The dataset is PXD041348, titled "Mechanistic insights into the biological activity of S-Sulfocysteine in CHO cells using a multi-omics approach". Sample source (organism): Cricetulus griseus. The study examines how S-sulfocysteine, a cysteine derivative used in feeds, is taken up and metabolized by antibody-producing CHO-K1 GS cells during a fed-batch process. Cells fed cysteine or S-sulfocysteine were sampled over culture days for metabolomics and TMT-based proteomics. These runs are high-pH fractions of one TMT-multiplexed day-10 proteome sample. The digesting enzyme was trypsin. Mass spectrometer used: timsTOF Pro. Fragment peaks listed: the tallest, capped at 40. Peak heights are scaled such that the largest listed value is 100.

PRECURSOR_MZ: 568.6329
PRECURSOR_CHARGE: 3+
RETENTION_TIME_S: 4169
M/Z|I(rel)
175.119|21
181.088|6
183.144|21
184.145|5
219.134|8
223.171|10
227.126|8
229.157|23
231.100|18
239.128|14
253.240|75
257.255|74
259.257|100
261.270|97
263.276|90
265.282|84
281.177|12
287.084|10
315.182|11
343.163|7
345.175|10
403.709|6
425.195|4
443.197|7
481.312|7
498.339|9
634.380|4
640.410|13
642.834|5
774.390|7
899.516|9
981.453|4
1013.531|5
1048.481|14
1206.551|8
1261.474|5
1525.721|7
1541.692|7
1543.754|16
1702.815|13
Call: (tmtpro)-DRDDEEAAPLLR, probability 90%
Formula: C65[13C]7H119N19[15N]2O26
Monoisotopic mass: 1702.8811 Da
Mass error: -2.5 ppm
Share of listed intensity explained: 9%
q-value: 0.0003
From protein: Chloride channel protein (Clcn7, A0A9J7JVZ5)
Protein positions: 14-25
Organism: Cricetulus griseus
Order not fixed by the main ion series: R2-D3, P9-L11
Fragment annotation: 175.119 -> y1+, 403.709 -> b4++, 481.312 -> y4-NH3+, 498.339 -> y4+, 640.410 -> y6+, 642.834 -> y11++, 1013.531 -> y9+, 1206.551 -> b8+